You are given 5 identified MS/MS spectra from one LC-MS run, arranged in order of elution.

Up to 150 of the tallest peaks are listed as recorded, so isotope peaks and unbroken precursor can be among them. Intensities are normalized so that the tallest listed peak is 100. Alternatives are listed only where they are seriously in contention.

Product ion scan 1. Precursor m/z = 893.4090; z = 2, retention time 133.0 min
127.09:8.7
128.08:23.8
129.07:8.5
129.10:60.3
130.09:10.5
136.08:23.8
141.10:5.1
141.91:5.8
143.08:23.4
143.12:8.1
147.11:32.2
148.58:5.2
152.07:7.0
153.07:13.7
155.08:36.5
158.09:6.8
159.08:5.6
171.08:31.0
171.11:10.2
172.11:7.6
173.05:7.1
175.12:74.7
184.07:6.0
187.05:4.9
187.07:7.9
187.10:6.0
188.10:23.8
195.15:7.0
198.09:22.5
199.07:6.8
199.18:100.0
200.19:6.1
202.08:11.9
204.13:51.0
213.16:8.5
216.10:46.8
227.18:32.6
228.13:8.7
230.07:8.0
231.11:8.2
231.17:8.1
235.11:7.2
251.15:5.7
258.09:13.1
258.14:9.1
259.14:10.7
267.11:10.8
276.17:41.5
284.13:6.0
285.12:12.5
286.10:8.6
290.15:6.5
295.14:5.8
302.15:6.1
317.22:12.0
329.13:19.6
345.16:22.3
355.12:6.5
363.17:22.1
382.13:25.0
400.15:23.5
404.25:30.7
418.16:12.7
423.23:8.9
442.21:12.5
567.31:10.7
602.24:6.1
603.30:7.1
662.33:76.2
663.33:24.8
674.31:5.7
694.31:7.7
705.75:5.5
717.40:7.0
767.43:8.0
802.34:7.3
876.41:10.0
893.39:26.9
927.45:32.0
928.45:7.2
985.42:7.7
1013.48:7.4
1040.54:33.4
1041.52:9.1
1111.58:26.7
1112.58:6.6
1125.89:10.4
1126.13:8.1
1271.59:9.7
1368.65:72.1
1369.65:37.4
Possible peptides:
1. GGSTDPC[Carbamidomethyl]ALC[Carbamidomethyl]SLYSIGK | confident
Peak labels: 129.10 -> y1-H2O, 130.09 -> y1-NH3, 136.08 -> imm(Y), 147.11 -> y1, 184.07 -> b3-H2O, 187.10 -> y2-NH3, 202.08 -> b3, 204.13 -> y2, 258.14 -> internal-SIG, 285.12 -> b4-H2O, 317.22 -> y3, 329.13 -> internal-PC[Carbamidomethyl]A, 345.16 -> internal-C[Carbamidomethyl]AL, 400.15 -> b5-H2O, 404.25 -> y4, 418.16 -> b5, 442.21 -> internal-PC[Carbamidomethyl]AL, 567.31 -> y5, 602.24 -> internal-PC[Carbamidomethyl]ALC[Carbamidomethyl], 767.43 -> y7, 927.45 -> y8, 928.45 -> y8 iso1, 1040.54 -> y9, 1111.58 -> y10, 1112.58 -> y10 iso1, 1368.65 -> y12, 1369.65 -> y12 iso1

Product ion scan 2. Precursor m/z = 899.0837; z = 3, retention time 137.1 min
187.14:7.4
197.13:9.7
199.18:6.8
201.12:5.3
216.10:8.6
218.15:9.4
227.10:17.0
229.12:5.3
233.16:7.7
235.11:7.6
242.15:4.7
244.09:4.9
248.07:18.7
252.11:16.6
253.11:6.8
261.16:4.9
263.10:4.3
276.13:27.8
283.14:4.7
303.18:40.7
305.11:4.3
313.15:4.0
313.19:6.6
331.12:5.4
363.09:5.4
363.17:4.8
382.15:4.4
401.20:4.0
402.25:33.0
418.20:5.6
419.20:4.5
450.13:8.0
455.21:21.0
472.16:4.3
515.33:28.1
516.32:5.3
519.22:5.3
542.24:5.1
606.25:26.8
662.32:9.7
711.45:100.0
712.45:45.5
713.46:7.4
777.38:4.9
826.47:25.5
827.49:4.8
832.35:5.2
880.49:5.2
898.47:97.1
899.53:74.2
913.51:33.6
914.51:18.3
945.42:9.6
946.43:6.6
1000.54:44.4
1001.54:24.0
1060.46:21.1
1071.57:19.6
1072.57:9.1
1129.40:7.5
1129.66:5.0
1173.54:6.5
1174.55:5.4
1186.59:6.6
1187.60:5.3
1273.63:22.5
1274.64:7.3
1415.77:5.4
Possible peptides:
1. FQQDSPEIDLSC[Carbamidomethyl]SDASSDPVLVQR isolated at M+2 | confident
Peak labels: 197.13 -> internal-PV, 201.12 -> internal-LS, 216.10 -> internal-QD-CO, 227.10 -> internal-PE, 229.12 -> internal-ID, 244.09 -> internal-QD, 248.07 -> internal-SC[Carbamidomethyl], 276.13 -> b2, 303.18 -> y2, 331.12 -> internal-QDS, 363.09 -> internal-C[Carbamidomethyl]SD, 402.25 -> y3, 450.13 -> internal-SC[Carbamidomethyl]SD, 455.21 -> internal-PEID, 515.33 -> y4, 519.22 -> b4, 606.25 -> b5, 711.45 -> y6, 712.45 -> y6 iso1, 713.46 -> y6 iso2, 826.47 -> y7, 832.35 -> b7, 913.51 -> y8, 914.51 -> y8 iso1, 945.42 -> b8, 946.43 -> b8 iso1, 1000.54 -> y9, 1001.54 -> y9 iso1, 1060.46 -> b9, 1071.57 -> y10, 1072.57 -> y10 iso1, 1173.54 -> b10, 1174.55 -> b10 iso1, 1186.59 -> y11, 1187.60 -> y11 iso1, 1273.63 -> y12, 1274.64 -> y12 iso1

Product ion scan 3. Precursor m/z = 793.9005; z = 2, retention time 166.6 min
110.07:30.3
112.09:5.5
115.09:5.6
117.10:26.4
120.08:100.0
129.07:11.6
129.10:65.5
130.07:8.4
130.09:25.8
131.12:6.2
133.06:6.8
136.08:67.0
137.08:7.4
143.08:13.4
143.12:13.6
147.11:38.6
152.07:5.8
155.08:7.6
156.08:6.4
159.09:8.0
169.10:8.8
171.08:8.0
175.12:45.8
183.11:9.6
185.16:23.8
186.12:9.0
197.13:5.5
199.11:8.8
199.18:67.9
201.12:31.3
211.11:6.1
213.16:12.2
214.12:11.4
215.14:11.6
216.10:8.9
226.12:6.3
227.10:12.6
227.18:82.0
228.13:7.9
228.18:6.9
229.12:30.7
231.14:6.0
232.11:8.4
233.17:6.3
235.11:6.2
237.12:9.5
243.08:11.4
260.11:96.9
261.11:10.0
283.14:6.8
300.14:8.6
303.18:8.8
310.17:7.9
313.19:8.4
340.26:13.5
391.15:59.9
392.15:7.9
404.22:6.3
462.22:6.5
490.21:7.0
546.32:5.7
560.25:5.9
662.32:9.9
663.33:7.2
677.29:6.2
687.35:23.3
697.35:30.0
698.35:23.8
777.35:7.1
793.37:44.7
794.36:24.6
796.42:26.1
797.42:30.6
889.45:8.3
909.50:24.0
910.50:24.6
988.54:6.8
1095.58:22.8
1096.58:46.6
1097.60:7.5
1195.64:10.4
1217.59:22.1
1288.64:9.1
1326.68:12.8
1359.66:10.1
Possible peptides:
1. VC[Carbamidomethyl]MVWIVGGSSVYK isolated at M+2 | confident
Peak labels: 129.10 -> y1-H2O, 130.09 -> y1-NH3, 136.08 -> imm(Y), 137.08 -> imm(Y) iso1, 147.11 -> y1, 159.09 -> imm(W), 214.12 -> internal-VGG, 232.11 -> a2, 260.11 -> b2, 261.11 -> b2 iso1, 310.17 -> y2, 391.15 -> b3, 392.15 -> b3 iso1, 462.22 -> a4, 490.21 -> b4, 697.35 -> y7, 698.35 -> y7 iso1, 796.42 -> y8, 797.42 -> y8 iso1, 909.50 -> y9, 910.50 -> y9 iso1, 1095.58 -> y10, 1096.58 -> y10 iso1

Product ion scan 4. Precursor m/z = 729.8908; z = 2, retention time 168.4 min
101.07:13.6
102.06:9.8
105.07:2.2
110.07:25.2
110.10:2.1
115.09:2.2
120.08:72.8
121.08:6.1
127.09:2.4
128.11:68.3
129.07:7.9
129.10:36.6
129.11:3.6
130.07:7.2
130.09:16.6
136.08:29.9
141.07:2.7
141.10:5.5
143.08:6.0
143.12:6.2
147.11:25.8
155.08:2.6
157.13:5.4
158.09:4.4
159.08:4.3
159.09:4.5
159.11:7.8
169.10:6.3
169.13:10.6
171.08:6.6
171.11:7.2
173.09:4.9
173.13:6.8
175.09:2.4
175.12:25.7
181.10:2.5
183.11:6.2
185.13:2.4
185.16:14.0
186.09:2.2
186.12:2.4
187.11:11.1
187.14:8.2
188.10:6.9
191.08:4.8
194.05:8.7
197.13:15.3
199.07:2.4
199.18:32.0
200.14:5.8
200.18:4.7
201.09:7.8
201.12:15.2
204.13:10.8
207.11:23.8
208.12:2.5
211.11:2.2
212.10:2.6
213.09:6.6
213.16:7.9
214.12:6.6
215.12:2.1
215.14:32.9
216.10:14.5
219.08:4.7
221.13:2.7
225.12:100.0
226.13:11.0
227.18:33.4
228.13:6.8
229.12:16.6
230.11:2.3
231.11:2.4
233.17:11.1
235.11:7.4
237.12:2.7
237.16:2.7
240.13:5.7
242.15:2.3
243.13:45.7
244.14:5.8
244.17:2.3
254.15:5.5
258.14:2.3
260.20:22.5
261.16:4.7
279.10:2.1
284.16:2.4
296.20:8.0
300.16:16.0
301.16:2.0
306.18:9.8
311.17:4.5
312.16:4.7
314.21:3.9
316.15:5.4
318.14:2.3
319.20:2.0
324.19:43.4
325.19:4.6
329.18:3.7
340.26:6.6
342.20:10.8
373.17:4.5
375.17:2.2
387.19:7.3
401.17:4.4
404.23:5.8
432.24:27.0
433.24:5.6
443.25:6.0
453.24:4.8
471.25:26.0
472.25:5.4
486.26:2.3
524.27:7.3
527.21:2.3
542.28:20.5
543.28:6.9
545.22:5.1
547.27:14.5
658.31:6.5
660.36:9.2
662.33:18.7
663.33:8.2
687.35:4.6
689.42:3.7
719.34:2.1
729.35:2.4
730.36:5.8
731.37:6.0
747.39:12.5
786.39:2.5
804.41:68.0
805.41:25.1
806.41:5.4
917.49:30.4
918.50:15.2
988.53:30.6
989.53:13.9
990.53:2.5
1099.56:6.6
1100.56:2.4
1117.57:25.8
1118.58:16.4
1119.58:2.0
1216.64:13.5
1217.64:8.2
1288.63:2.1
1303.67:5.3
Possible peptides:
1. [Acetyl]-LSVEALGSLDGDLK | fairly confident
Peak labels: 102.06 -> imm(E), 128.11 -> a1, 129.10 -> y1-H2O, 129.11 -> a1 iso1, 130.09 -> y1-NH3, 143.12 -> internal-LG-CO, 147.11 -> y1, 157.13 -> internal-AL-CO, 159.11 -> internal-SV-CO, 169.10 -> internal-SV-H2O, 171.11 -> internal-LG, 173.09 -> internal-EA-CO, 173.13 -> internal-SL-CO, 183.11 -> internal-SL-H2O, 185.13 -> internal-AL, 187.11 -> internal-SV, 201.09 -> internal-EA, 201.12 -> internal-SL, 211.11 -> internal-VE-H2O, 215.14 -> a2, 225.12 -> b2-H2O, 226.13 -> b2-H2O iso1, 229.12 -> internal-VE, 240.13 -> internal-LGS-H2O, 242.15 -> internal-ALG, 243.13 -> b2, 244.14 -> b2 iso1, 258.14 -> internal-LGS, 260.20 -> y2, 300.16 -> internal-VEA, 301.16 -> internal-VEA iso1, 314.21 -> a3, 316.15 -> internal-SVE, 324.19 -> b3-H2O, 325.19 -> b3-H2O iso1, 329.18 -> internal-ALGS, 342.20 -> b3, 373.17 -> internal-GSLD, 387.19 -> internal-SVEA, 401.17 -> internal-LDGD, 432.24 -> y4, 433.24 -> y4 iso1, 443.25 -> a4, 453.24 -> b4-H2O, 471.25 -> b4, 472.25 -> b4 iso1, 486.26 -> y10-NH3++, 524.27 -> b5-H2O, 542.28 -> b5, 543.28 -> b5 iso1, 547.27 -> y5, 660.36 -> y6, 747.39 -> y7, 786.39 -> y8-H2O, 804.41 -> y8, 805.41 -> y8 iso1, 806.41 -> y8 iso2, 917.49 -> y9, 918.50 -> y9 iso1, 988.53 -> y10, 989.53 -> y10 iso1, 990.53 -> y10 iso2, 1099.56 -> y11-H2O, 1100.56 -> y11-H2O iso1, 1117.57 -> y11, 1118.58 -> y11 iso1, 1119.58 -> y11 iso2, 1216.64 -> y12, 1217.64 -> y12 iso1, 1303.67 -> y13

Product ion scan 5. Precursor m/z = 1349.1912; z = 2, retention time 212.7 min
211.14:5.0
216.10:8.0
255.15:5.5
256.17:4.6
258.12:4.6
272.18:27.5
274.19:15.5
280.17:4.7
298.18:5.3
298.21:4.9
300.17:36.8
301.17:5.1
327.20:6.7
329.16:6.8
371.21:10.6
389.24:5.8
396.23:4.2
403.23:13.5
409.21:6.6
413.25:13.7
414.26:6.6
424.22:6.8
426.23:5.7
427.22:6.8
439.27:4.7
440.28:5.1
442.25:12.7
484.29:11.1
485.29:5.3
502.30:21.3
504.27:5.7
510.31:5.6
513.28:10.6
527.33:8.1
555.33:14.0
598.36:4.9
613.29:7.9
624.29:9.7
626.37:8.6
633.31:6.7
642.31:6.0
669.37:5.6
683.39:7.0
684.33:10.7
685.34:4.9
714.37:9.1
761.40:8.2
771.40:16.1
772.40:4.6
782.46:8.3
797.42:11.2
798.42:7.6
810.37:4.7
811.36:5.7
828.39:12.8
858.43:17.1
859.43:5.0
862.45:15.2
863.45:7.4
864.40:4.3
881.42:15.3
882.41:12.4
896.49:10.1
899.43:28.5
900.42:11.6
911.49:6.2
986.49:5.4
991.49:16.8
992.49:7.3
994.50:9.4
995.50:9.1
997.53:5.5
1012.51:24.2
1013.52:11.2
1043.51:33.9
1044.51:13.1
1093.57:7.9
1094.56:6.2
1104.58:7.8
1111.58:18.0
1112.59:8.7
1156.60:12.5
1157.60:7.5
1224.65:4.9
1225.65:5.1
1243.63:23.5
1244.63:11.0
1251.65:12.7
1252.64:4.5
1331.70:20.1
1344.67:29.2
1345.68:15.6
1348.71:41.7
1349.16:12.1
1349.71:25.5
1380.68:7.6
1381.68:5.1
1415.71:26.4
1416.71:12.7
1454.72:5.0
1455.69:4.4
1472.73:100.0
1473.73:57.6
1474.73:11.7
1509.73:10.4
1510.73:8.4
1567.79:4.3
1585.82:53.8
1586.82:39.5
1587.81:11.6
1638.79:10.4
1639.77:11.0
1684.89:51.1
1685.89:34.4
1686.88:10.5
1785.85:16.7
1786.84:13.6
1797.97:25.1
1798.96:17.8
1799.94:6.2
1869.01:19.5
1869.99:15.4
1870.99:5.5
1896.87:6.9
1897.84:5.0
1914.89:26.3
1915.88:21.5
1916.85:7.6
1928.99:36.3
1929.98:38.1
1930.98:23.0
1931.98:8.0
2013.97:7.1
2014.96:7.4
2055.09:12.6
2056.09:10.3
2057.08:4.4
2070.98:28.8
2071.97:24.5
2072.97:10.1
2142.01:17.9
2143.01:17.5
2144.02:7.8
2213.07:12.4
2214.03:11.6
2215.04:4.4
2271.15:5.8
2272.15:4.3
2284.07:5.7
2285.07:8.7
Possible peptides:
1. TNPLSEWAIVLGATSLGQSGPDVEVR isolated at M+1 | confident
Peak labels: 211.14 -> internal-PL, 216.10 -> b2, 258.12 -> internal-WA, 274.19 -> y2, 280.17 -> internal-PLS-H2O, 298.18 -> internal-PLS, 371.21 -> internal-WAI, 403.23 -> y3, 409.21 -> b4-NH3, 426.23 -> b4, 427.22 -> internal-PLSE, 484.29 -> y4-H2O, 502.30 -> y4, 624.29 -> b6-H2O, 642.31 -> b6, 714.37 -> y6, 771.40 -> y7, 772.40 -> y7 iso1, 810.37 -> b7-H2O, 811.36 -> b7-NH3, 828.39 -> b7, 858.43 -> y8, 859.43 -> y8 iso1, 881.42 -> b8-H2O, 899.43 -> b8, 900.42 -> b8 iso1, 986.49 -> y9, 994.50 -> b9-H2O, 995.50 -> b9-H2O iso1, 1012.51 -> b9, 1013.52 -> b9 iso1, 1043.51 -> y10, 1044.51 -> y10 iso1, 1093.57 -> b10-H2O, 1094.56 -> b10-NH3, 1111.58 -> b10, 1112.59 -> b10 iso1, 1156.60 -> y11, 1157.60 -> y11 iso1, 1224.65 -> b11, 1225.65 -> b11 iso1, 1243.63 -> y12, 1244.63 -> y12 iso1, 1344.67 -> y13, 1345.68 -> y13 iso1, 1415.71 -> y14, 1416.71 -> y14 iso1, 1454.72 -> y15-H2O, 1455.69 -> y15-NH3, 1472.73 -> y15, 1473.73 -> y15 iso1, 1474.73 -> y15 iso2, 1585.82 -> y16, 1586.82 -> y16 iso1, 1587.81 -> y16 iso2, 1684.89 -> y17, 1685.89 -> y17 iso1, 1686.88 -> y17 iso2, 1797.97 -> y18, 1798.96 -> y18 iso1, 1869.01 -> y19, 2055.09 -> y20, 2056.09 -> y20 iso1, 2057.08 -> y20 iso2, 2271.15 -> y22, 2272.15 -> y22 iso1

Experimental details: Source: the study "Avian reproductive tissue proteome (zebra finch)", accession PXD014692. The biological material was derived from Taeniopygia guttata. Gonads dounced in RIPA buffer, 150 µg protein run on NuPAGE gel, 4 molecular-weight fractions per sample, in-gel trypsin digestion, StageTip desalting; EASY-nLC 1200 C18 215-min gradient, Q Exactive HF Top20 DDA, MaxQuant LFQ. Sample conditions: run type: fraction series; extract: RIPA buffer protein extract, SDS-PAGE in-gel tryptic digest. Protease for the digest: trypsin. Ion dissociation was performed by HCD.